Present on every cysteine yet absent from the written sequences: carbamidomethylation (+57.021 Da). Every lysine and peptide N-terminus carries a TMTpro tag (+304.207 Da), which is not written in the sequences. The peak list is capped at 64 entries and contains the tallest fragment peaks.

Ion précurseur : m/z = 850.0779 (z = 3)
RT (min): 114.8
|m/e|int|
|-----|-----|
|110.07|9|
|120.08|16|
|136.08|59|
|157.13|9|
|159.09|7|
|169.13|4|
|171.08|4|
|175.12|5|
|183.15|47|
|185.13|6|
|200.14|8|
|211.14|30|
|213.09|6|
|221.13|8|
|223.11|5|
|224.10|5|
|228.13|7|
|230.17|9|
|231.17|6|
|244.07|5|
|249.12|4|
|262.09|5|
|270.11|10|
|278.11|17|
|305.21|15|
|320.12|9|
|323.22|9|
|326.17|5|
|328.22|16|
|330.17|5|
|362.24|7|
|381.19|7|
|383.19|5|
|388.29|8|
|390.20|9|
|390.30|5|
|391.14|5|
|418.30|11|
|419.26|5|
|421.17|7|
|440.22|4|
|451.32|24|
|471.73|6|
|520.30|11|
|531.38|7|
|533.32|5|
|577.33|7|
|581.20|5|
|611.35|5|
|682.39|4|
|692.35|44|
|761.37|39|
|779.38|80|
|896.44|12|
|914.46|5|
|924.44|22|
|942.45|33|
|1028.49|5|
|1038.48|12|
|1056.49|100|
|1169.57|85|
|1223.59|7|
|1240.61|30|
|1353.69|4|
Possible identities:
#1 GGTGDSYNLAIESACTFGDPIV [99%]
Mods: only the fixed ones
Calculated mass: 2547.2124 Da
Mass error: -0.2 ppm
Species: Mus musculus
Order not shown by the fragments: E12-D19, I21-V22
Peak labels:
231.17: y2
328.22: y3
362.24: b1
419.26: b2
520.30: b3
577.33: b4
692.35: b5
779.38: b6
942.45: b7
1056.49: b8
1169.57: b9
1240.61: b10
1353.69: b11
761.37: b6-H2O
924.44: b7-H2O
1038.48: b8-H2O
1223.59: b10-NH3
914.46: a7
1028.49: a8
157.13: internal LA-CO
183.15: internal PI-CO
185.13: internal LA
200.14: internal NL-CO
211.14: internal PI
213.09: internal DP
221.13: internal TF-CO
228.13: internal NL
244.07: internal CT-H2O
249.12: internal TF
262.09: internal CT
270.11: internal GDP
278.11: internal YN
320.12: internal FGD
326.17: internal DPI
330.17: internal IES
383.19: internal GDPI
421.17: internal TFGD
120.08: imm(F)
136.08: imm(Y)
305.21: tag ion

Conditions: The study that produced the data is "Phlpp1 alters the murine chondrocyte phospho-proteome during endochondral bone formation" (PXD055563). Sample species: Mus musculus. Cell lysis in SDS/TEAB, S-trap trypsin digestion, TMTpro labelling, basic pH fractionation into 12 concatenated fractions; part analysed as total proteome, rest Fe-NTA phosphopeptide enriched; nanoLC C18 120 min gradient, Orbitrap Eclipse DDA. Sample details: material: chondrocytes; extract: total protein (unenriched); fraction: 06. Enzymatic digestion was performed using trypsin.